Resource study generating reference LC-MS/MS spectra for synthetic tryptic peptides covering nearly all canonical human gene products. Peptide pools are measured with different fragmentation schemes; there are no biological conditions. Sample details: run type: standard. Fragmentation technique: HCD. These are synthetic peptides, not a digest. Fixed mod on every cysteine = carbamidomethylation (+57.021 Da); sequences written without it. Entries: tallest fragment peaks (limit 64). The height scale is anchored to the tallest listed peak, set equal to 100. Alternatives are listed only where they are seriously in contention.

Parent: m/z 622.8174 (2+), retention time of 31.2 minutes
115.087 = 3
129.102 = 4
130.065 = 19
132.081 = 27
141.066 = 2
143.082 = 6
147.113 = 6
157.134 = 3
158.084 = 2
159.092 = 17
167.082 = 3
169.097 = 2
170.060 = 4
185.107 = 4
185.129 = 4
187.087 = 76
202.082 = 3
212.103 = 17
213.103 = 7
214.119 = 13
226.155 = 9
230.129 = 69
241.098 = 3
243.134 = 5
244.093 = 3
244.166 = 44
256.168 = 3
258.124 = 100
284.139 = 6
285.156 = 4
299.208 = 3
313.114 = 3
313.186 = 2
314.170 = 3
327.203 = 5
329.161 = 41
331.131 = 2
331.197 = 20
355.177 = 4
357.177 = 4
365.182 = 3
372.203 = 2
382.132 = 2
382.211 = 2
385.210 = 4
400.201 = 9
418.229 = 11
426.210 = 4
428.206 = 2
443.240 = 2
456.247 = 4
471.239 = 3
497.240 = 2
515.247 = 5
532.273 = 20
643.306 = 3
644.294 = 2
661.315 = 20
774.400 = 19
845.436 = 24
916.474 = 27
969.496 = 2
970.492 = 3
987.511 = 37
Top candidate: AWAAALENSSPK
Est. probability: 99%
Mods: none | Error: +0.4 ppm | Bond coverage: 10 of 11 | Stretches of unproven order: A1-W2
Annotated peaks: 115.087: internal AA-CO, 129.102: y1-H2O, 143.082: internal AA, 147.113: y1, 157.134: internal AL-CO, 159.092: immonium W, 185.129: internal AL, 202.082: internal NS, 214.119: internal AAA, 226.155: y2-H2O, 230.129: a2, 243.134: internal LE, 244.093: internal EN, 244.166: y2, 258.124: b2, 313.186: y3-H2O, 314.170: y3-NH3, 327.203: internal AAAL, 329.161: b3, 331.197: y3, 357.177: internal LEN, 372.203: a4, 385.210: internal AALE, 400.201: b4, 418.229: y4, 443.240: a5, 471.239: b5, 515.247: y5-NH3, 532.273: y5, 643.306: y6-H2O, 644.294: y6-NH3, 661.315: y6, 774.400: y7, 845.436: y8, 916.474: y9, 969.496: y10-H2O, 970.492: y10-NH3, 987.511: y10